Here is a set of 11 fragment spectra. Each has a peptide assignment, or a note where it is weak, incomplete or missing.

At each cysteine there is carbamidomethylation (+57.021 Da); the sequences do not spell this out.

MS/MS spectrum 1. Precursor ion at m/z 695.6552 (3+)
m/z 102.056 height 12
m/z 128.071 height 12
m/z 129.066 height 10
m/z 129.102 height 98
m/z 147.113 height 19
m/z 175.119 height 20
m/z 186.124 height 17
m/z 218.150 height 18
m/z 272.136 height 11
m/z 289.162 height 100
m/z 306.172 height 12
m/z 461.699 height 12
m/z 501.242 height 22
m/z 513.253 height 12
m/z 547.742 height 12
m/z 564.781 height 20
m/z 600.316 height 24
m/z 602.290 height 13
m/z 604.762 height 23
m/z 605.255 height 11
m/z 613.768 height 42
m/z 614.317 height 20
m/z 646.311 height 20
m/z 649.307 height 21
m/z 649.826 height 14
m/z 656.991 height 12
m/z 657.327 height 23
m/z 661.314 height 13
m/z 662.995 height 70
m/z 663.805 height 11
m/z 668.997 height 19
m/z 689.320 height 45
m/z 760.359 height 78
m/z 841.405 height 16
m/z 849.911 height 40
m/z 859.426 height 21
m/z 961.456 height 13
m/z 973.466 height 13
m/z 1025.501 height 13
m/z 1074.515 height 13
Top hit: T[Phospho]RRQSSGSATNVASTPDNR
Match confidence: 0.50
Other possibilities: TRRQS[Phospho]SGSATNVASTPDNR (0.30); TRRQSS[Phospho]GSATNVASTPDNR (0.05); TRRQSSGS[Phospho]ATNVASTPDNR (0.05)
Protein's organism: Homo sapiens
Peak annotations under the best match: 175.119 -> y1, 272.136 -> y2-NH3, 289.162 -> y2, 306.172 -> b5-H3PO4²⁺, 461.699 -> b8-H2O²⁺, 501.242 -> y4, 547.742 -> b10-H2O²⁺, 564.781 -> b11-H3PO4²⁺, 602.290 -> y5, 604.762 -> b11-H2O²⁺, 605.255 -> b4-NH3, 613.768 -> b11²⁺, 614.317 -> b12-H3PO4²⁺, 649.826 -> b13-H3PO4²⁺, 662.995 -> p-H3PO4³⁺, 689.320 -> y6, 760.359 -> y7, 849.911 -> b17-H3PO4²⁺, 859.426 -> y8, 973.466 -> y9, 1074.515 -> y10

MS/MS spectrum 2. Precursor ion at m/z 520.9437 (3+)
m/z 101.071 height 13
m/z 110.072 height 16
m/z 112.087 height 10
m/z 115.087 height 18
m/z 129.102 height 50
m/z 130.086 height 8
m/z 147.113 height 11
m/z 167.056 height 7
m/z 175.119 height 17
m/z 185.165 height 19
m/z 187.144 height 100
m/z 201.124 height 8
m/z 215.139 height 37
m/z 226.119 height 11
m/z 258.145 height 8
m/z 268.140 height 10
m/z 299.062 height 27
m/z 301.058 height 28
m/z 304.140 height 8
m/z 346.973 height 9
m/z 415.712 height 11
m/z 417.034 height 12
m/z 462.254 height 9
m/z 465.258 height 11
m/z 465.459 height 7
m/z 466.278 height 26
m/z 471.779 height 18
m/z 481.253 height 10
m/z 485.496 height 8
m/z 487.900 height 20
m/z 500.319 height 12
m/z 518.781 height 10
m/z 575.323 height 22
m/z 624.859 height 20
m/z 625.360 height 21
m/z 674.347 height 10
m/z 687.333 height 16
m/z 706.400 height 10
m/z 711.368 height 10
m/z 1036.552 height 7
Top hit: TLVLSDKHS[Phospho]PQKK
Match confidence: 0.90
Other possibilities: TLVLS[Phospho]DKHSPQKK (0.05)
Mods: phosphorylation on S9 | Chemical formula: C65H114N19O23P | Calculated mass: 1559.8073 Da | Explained intensity: 49% | Protein's organism: Homo sapiens
Peak annotations under the best match: 101.071 -> imm(Q), 110.072 -> imm(H), 129.102 -> y1-H2O, 130.086 -> y1-NH3, 147.113 -> y1, 187.144 -> a2, 215.139 -> b2, 500.319 -> y4, 518.781 -> y9-H3PO4²⁺, 575.323 -> y10-H3PO4²⁺, 624.859 -> y11-H3PO4²⁺, 625.360 -> y11-H3PO4²⁺ isotope, 706.400 -> y6-H3PO4, 1036.552 -> y9-H3PO4

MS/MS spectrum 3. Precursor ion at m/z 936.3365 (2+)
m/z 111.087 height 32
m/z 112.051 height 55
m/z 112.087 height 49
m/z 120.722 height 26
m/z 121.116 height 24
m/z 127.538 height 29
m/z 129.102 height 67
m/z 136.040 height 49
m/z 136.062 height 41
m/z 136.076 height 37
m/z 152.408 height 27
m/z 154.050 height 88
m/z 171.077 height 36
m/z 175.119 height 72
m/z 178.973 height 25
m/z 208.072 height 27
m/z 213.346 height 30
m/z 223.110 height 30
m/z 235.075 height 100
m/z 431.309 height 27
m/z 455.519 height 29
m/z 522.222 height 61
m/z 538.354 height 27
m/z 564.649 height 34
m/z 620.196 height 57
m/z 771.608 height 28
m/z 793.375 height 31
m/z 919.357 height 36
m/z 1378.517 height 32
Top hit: no confident match

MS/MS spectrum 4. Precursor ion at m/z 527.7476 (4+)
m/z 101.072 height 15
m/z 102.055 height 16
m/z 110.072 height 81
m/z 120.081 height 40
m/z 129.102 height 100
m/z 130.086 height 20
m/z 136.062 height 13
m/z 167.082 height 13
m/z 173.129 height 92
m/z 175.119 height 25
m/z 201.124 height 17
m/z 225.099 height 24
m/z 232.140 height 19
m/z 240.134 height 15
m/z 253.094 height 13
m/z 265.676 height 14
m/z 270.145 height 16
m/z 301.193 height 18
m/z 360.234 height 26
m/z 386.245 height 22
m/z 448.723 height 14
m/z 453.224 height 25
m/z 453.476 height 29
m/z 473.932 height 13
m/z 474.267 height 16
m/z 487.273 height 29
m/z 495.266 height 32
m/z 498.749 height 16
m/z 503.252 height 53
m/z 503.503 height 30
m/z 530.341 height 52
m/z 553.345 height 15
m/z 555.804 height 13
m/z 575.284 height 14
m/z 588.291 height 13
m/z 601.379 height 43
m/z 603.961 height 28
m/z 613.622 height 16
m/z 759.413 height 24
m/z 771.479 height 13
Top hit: SLS[Phospho]EEKEDHSDGLAGLKGR
Match confidence: 0.85
Other possibilities: S[Phospho]LSEEKEDHSDGLAGLKGR (0.10)
Mods: phosphorylation on S3 | Chemical formula: C83H139N26O36P | Calculated mass: 2106.9583 Da | Explained intensity: 57% | Protein's organism: Homo sapiens
Peak annotations under the best match: 102.055 -> imm(E), 110.072 -> imm(H), 173.129 -> a2, 175.119 -> y1, 201.124 -> b2, 225.099 -> internal HS, 232.140 -> y2, 253.094 -> internal DH, 265.676 -> y5²⁺, 270.145 -> b3-H3PO4, 301.193 -> y6²⁺, 360.234 -> y3, 386.245 -> y8²⁺, 487.273 -> y10²⁺, 503.252 -> p-H3PO4⁴⁺, 503.503 -> p-H3PO4⁴⁺ isotope, 530.341 -> y5, 555.804 -> y11²⁺, 601.379 -> y6, 771.479 -> y8

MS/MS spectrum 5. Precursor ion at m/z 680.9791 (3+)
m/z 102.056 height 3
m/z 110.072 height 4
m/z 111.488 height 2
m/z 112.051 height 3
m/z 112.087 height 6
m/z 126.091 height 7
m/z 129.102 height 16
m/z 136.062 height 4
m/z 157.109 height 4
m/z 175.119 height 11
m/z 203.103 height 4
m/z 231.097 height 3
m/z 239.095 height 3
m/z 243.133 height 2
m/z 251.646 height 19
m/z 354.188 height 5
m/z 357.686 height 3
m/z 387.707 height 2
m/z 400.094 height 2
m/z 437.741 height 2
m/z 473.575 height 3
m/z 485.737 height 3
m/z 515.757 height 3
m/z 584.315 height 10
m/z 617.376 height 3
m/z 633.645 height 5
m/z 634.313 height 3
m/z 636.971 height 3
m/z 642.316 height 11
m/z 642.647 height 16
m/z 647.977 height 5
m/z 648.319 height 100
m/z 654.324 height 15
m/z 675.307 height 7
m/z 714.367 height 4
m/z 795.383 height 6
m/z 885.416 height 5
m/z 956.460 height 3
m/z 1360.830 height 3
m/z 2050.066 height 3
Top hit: none found

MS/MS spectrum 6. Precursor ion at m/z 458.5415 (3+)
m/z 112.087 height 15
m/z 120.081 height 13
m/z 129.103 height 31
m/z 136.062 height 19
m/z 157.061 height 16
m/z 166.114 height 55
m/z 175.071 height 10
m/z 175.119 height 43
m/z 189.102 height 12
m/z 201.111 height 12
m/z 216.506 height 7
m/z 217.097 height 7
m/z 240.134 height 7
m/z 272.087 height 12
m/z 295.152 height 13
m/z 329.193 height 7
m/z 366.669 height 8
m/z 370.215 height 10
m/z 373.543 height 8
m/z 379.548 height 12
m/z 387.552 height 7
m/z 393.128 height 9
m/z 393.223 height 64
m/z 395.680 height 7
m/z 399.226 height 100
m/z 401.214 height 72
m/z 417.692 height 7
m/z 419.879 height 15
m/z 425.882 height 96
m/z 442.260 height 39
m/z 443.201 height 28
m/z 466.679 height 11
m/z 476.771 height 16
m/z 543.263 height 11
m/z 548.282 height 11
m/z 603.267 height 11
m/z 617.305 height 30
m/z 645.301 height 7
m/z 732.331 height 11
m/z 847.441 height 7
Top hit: not identified

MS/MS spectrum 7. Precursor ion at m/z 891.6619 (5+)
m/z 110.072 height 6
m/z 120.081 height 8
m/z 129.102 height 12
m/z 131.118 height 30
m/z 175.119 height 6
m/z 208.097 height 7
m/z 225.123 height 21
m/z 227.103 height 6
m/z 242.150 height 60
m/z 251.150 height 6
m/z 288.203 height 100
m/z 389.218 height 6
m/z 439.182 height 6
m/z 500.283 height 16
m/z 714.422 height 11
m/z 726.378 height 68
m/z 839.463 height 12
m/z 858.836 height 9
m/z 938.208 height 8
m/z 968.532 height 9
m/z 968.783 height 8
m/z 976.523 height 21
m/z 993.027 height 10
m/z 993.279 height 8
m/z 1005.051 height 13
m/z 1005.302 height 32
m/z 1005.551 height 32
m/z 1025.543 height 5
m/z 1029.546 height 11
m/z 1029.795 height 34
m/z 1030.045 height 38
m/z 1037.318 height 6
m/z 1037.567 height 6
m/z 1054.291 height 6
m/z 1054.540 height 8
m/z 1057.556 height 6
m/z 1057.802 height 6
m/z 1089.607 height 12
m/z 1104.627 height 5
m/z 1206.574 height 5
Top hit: unidentified

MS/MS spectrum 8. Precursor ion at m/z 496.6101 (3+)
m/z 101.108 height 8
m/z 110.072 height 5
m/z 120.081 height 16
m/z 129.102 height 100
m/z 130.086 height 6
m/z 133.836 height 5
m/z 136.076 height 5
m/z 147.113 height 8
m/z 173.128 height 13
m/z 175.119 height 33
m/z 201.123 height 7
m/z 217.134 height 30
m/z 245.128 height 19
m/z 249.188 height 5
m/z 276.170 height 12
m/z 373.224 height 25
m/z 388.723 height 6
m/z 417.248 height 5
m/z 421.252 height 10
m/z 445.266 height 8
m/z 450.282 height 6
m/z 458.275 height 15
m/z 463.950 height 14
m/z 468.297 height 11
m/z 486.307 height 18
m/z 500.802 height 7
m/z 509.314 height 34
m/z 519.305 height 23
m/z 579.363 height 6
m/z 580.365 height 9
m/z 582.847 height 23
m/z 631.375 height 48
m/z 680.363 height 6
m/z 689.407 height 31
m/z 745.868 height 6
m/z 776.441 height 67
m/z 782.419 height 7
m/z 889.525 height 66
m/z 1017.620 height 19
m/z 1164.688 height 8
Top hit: KPFKLSGLS[Phospho]FKR
Match confidence: 0.98
Mods: phosphorylation on S9 | Chemical formula: C67H111N18O18P | Calculated mass: 1486.8061 Da | Explained intensity: 72% | Protein's organism: Homo sapiens
Peak annotations: 101.108 -> a1, 120.081 -> imm(F), 173.128 -> internal LS-CO, 175.119 -> y1, 201.123 -> internal LS, 217.134 -> y3-NH3²⁺, 245.128 -> internal PF, 276.170 -> internal FK, 373.224 -> b3, 388.723 -> y7-H3PO4²⁺, 445.266 -> y8-H3PO4²⁺, 450.282 -> y3, 463.950 -> p-H3PO4³⁺, 486.307 -> internal PFKL, 509.314 -> y9-H3PO4²⁺, 519.305 -> y4-H3PO4, 582.847 -> y10-H3PO4²⁺, 631.375 -> y11-H3PO4²⁺, 680.363 -> y11²⁺, 689.407 -> y6-H3PO4, 776.441 -> y7-H3PO4, 889.525 -> y8-H3PO4, 1017.620 -> y9-H3PO4, 1164.688 -> y10-H3PO4

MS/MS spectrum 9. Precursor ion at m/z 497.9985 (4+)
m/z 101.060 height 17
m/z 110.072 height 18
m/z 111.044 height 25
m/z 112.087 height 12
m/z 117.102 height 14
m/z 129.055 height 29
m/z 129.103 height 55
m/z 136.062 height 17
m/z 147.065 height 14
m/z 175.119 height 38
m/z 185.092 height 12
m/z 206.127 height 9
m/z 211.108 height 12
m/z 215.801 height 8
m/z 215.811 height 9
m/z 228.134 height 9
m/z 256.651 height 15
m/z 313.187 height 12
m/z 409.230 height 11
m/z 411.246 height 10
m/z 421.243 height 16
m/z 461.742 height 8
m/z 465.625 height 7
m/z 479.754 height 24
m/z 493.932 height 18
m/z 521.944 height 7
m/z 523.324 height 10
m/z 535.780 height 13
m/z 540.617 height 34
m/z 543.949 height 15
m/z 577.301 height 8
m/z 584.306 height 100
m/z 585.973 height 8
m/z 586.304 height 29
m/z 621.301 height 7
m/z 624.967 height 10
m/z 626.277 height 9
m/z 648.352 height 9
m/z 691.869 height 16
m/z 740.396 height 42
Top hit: VQTT[Phospho]PSKPGGDRYIPHR
Match confidence: 0.75
Other possibilities: VQT[Phospho]TPSKPGGDRYIPHR (0.25)
Protein's organism: Homo sapiens
Peak annotations under the best match: 110.072 -> imm(H), 112.087 -> imm(R-NH3), 175.119 -> y1, 185.092 -> internal PS, 211.108 -> b2-NH3, 228.134 -> b2, 313.187 -> internal PSK, 409.230 -> y3, 421.243 -> y6²⁺, 493.932 -> y13³⁺, 535.780 -> y9²⁺, 584.306 -> y10²⁺, 648.352 -> y11²⁺, 691.869 -> y12²⁺, 740.396 -> y13²⁺

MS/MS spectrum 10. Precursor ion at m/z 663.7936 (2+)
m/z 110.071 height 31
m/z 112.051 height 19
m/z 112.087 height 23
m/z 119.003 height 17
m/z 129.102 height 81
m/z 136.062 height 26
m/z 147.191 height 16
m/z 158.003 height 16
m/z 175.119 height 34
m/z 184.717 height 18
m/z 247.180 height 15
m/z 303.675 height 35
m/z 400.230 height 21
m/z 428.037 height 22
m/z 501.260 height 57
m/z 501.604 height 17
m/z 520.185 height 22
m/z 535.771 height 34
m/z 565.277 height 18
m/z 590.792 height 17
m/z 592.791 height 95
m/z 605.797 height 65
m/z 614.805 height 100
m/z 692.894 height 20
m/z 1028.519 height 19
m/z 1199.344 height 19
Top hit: not identified

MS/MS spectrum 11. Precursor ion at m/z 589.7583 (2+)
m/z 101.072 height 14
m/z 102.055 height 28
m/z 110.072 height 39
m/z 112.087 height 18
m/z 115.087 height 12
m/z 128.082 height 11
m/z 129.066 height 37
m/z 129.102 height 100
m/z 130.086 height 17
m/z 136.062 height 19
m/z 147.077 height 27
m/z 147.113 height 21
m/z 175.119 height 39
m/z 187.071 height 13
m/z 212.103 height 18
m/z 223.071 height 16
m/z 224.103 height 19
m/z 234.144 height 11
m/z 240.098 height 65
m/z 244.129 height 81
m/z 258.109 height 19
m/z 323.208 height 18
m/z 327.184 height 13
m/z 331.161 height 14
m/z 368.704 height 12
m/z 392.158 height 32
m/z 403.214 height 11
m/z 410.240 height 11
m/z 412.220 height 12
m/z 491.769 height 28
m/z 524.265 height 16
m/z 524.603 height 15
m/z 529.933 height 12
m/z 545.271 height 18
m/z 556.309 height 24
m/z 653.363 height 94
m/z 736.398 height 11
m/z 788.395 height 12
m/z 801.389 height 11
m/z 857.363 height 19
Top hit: EQST[Phospho]PPKSPQ
Match confidence: 0.98
Mods: phosphorylation on T4 | Chemical formula: C46H76N13O21P | Calculated mass: 1177.5016 Da | Explained intensity: 48% | Protein's organism: Homo sapiens
Peak annotations: 101.072 -> imm(Q), 102.055 -> a1, 129.066 -> y1-H2O, 147.077 -> y1, 240.098 -> b2-H2O, 244.129 -> y2, 258.109 -> b2, 323.208 -> internal PPK, 327.184 -> y6²⁺, 331.161 -> y3, 368.704 -> y7-H3PO4²⁺, 410.240 -> internal PPKS, 412.220 -> y8-H3PO4²⁺, 556.309 -> y5, 653.363 -> y6, 736.398 -> y7-H3PO4

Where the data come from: Sample origin: Homo sapiens. Measurements were performed with Q Exactive HF as the instrument.